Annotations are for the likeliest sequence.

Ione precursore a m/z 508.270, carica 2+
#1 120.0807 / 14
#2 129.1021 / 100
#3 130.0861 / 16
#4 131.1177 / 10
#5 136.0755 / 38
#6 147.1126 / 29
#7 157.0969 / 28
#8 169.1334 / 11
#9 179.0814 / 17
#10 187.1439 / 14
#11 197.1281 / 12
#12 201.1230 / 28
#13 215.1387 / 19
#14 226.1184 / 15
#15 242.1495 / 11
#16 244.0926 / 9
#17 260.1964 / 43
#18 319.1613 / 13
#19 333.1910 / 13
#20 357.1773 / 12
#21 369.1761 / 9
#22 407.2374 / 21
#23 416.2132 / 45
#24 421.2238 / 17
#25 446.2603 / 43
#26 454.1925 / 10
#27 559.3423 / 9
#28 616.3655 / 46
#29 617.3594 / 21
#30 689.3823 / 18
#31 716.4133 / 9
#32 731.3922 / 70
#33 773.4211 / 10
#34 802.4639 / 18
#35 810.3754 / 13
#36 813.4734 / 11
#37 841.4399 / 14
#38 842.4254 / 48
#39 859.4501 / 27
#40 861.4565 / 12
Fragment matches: 147.1126 y1+, 260.1964 y2+, 446.2603 y4+, 559.3423 y5+, 616.3655 y6+, 731.3922 y7+, 859.4501 y8+, 157.0969 b1+, 130.0861 y1-NH3+, 841.4399 y8-H2O+, 842.4254 y8-NH3+, 421.2238 y8-H2O++, 129.1021 a1+, 244.0926 internal-QD, 357.1773 internal-GLGE
Rank 1: (carb)-IQDGLGELK (high, 99%)
PTMs: carbamylation on the N-terminus
Molecular formula: C43H74N12O16
Order not fixed by the main ion series: G6-E7

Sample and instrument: Species sampled: Homo sapiens. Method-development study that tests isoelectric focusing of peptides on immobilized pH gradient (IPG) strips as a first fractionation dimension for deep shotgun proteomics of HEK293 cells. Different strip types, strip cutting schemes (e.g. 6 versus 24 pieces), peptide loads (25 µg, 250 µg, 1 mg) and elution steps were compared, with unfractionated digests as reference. The sample: run type: fraction series; strain: HEK293; material: cells; dose: 250 µg peptide; fraction: 01. The digesting enzyme was trypsin. Fragment ions were generated by HCD.